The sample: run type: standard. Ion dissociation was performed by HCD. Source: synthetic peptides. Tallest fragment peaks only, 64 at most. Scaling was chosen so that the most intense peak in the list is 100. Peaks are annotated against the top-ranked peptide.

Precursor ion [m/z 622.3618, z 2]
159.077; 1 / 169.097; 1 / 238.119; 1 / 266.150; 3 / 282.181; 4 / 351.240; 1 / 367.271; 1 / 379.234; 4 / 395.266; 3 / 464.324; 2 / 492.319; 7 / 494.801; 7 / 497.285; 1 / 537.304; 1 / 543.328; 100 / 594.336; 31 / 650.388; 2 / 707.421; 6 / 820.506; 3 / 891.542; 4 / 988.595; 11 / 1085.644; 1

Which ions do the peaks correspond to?
497.285 [y5+]; 594.336 [y6+ +P]; 707.421 [y7+ +L]; 820.506 [y8+ +L]; 891.542 [y9+ +A]; 988.595 [y10+ +P]; 494.801 [y10++]; 1085.644 [y11+ +P]; 543.328 [y11++]; 159.077 [b2+ +AS]; 537.304 [b6+]; 650.388 [b7+ +L]; 238.119 [b3-H2O+]; 169.097 [PA internal]; 266.150 [PPA internal]; 282.181 [PAL internal]; 379.234 [PPAL internal]; 395.266 [PALL internal]; 492.319 [PPALL internal]

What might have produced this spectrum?
ASPPALLPGPAPR (0.99)

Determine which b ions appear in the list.
b2, b6 and b7.

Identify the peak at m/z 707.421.
Assignment for m/z 707.421: y7+, i.e. the last 7 residues (LPGPAPR), charge 1+.

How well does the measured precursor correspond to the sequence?
Calculated m/z: 622.3615; error: +0.5 ppm.

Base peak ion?
m/z 543.328 is assigned as y11++, that is, the last 11 residues (PPALLPGPAPR), charge 2+.